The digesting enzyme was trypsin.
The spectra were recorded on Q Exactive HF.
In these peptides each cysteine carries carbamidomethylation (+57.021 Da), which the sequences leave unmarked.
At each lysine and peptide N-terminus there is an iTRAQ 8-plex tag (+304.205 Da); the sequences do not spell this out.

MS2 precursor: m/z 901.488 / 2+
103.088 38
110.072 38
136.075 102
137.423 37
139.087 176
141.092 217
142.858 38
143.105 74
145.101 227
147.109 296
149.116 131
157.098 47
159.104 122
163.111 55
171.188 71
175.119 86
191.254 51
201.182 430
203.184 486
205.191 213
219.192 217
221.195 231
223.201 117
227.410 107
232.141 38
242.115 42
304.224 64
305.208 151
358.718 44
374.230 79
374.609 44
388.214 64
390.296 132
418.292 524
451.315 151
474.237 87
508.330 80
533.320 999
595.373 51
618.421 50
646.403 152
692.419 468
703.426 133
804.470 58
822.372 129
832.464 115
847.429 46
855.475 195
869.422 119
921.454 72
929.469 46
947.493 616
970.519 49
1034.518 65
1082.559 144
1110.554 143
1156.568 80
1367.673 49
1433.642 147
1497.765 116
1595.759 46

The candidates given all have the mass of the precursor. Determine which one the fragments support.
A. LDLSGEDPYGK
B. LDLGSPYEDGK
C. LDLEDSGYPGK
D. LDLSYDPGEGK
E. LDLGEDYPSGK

Pick E, LDLGEDYPSGK. Matches among the b and y ions: 7 for A, 7 for B, 7 for C, 6 for D and 13 for E.

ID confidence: almost certain
Marked peaks:
- 533.320: b2
- 947.493: b6
- 418.292: b1
- 692.419: y4
- 855.475: y5
- 646.403: b3
- 305.208: cleaved tag
- 451.315: y1
- 1082.559: a7
- 1110.554: b7
- 703.426: b4
- 390.296: a1
- 832.464: b5
- 136.075: immonium Y
- 1156.568: y8
- 508.330: y2
- 804.470: a5
- 595.373: y3